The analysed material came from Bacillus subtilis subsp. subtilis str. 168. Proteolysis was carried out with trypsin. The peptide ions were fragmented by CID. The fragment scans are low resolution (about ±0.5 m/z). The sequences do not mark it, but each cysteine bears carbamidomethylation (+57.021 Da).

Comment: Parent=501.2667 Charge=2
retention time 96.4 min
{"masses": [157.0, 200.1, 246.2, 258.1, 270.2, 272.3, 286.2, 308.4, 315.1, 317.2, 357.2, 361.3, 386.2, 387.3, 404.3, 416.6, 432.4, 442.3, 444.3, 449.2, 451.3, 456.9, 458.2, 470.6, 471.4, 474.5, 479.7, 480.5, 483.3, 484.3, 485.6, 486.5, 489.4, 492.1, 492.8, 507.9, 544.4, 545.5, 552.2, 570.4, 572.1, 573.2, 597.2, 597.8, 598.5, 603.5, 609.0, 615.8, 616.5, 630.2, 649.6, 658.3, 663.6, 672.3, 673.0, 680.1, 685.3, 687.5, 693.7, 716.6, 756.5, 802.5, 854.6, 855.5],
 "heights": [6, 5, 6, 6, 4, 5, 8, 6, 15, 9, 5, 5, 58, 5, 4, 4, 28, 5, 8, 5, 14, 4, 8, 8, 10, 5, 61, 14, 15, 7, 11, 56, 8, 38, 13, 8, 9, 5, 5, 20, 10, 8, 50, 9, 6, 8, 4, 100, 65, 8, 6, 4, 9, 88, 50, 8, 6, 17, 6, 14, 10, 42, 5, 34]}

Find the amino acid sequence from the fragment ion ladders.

At charge 2+, a precursor m/z of 501.2667 gives a neutral mass of 1000.519 Da.

Here is the y series, read from the C-terminus and starting from water plus a proton (19.018):
y2 246.2: +227.2 = a gap that could be A + R, or K/Q + V, or L/I + N
y3 317.2: +71.0 = A
y4 432.4: +115.2 = D
y6 616.5: +184.1 = a gap that could be A + L/I, or P + S
y7 687.5: +71.0 = A
y8 802.5: +115.0 = D
From the last y ion to the whole peptide (MH+): 199.0 = a gap that could be A + K/Q

b series, read from the N-terminus, starting from a proton (1.007):
b2 200.1: +199.1 = a gap that could be A + K/Q
b? 386.2: +186.1 = a gap that could be W, or A + D, or E + G, or S + V
b? 570.4: +184.2 = a gap that could be A + L/I, or P + S
b? 685.3: +114.9 = D
b? 756.5: +71.2 = A
b? 855.5: +99.0 = V
End of the b ladder to MH+ - H2O: 128.0 = K/Q

Reading, N- to C-terminus: [199.1]DA[184.2]DAV(K/Q) (unresolved stretches are given as masses).

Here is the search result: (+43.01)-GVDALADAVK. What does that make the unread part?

(+43.01)-GV accounts for the 199.1 gap (calc. 199.096).
LA accounts for the 184.2 gap (calc. 184.121).
The peptide's calculated mass is 1000.519 Da.

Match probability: 90%
Ions assigned:
y2: 246.2
y3: 317.2
y4: 432.4
y6: 616.5
y7: 687.5
y8: 802.5
y9++: 451.3
b2: 200.1
b4: 386.2
b6: 570.4
b7: 685.3
b8: 756.5
b9: 855.5
y6-H2O: 598.5
a5: 471.4
p-H2O++: 492.1
b4 13C: 387.3